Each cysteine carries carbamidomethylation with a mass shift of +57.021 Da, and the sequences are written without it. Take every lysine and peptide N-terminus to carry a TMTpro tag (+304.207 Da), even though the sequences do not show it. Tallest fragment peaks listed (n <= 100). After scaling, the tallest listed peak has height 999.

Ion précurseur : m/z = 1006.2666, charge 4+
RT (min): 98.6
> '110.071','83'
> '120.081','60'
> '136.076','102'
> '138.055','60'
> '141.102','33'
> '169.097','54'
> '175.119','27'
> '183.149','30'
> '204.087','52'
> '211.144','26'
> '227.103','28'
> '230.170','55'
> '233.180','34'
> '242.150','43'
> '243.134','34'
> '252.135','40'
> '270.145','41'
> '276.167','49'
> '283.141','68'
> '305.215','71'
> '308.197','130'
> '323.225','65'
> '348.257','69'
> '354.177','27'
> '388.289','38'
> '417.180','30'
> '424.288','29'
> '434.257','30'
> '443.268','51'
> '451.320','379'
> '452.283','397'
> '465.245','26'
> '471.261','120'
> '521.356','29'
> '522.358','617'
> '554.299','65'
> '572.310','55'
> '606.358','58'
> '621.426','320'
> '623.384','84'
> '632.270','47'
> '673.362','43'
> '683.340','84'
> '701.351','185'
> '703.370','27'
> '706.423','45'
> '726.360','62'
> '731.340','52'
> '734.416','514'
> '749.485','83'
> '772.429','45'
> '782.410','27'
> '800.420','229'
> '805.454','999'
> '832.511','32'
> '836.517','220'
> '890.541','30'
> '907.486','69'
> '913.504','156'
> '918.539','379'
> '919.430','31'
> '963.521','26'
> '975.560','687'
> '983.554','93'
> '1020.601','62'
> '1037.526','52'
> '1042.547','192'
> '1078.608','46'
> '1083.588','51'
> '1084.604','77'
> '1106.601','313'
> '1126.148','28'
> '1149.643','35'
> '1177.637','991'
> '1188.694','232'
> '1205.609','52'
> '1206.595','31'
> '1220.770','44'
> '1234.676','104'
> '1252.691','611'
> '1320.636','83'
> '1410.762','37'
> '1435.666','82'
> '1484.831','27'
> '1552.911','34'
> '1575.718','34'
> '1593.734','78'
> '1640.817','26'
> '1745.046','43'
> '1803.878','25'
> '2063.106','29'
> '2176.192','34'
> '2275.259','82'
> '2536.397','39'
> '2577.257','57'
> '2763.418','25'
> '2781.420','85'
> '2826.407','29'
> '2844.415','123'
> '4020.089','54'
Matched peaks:
imm. F: 120.081
imm. Y: 136.076
internal-AP-CO: 141.102
internal-AP: 169.097
internal-PI-CO: 183.149
internal-PI: 211.144
internal-AIG: 242.150
internal-LE: 243.134
internal-TPA-H2O: 252.135
internal-TPA: 270.145
internal-PGQ: 283.141
cleaved tag: 305.215
internal-PPI: 308.197
internal-PGQA: 354.177
internal-PATM(+15.99): 417.180
a1: 424.288
y1: 451.320
b1: 452.283
internal-PPIY: 471.261
y2: 522.358
internal-PPIYT: 572.310
b3: 606.358
y3: 621.426
internal-PATM(+15.99)SQ: 632.270
internal-PPIYTE: 701.351
internal-PIYTEV: 703.370
a4: 706.423
b4: 734.416
y4: 749.485
b5: 805.454
y5: 836.517
a6: 890.541
b6: 918.539
b7: 975.560
y6: 983.554
y7-CH4SO: 1020.601
a8: 1078.608
y7: 1084.604
b8: 1106.601
a9: 1149.643
b9: 1177.637
y9-CH4SO: 1188.694
y9-H2O: 1234.676
y9: 1252.691
y11: 1410.762
b12: 1484.831
y13: 1640.817
y14: 1803.878
y23-CH4SO: 2781.420
Interpretation: FPGQAIGMAPPIYTEVLEYDDGTPATM(+15.99)SQVAK (confidence 0.99)
Mods: oxidation on M27; Calculated mass: 4021.0350 Da; Share of listed intensity explained: 75%; Backbone bonds with an ion: 20 of 31; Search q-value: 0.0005; Specificity: one end was not made by the enzyme; Stretches of unproven order: P2-G3, P10-I12, Y13-E18, G22-T23, P24-A25

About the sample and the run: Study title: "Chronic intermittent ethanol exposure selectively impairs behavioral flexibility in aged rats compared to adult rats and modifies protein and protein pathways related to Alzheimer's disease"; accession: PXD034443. The sample comes from Rattus norvegicus. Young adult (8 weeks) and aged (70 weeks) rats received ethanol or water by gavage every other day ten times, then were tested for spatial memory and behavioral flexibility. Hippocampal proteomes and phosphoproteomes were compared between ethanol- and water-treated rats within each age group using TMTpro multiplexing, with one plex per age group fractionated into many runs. Sample details: material: hippocampus; time: aged (70 weeks old at start); tmt mix: ethanol gavage and water gavage rats; fraction: 4. The peptides come from proteins digested with trypsin. Instrument of acquisition: Q Exactive HF.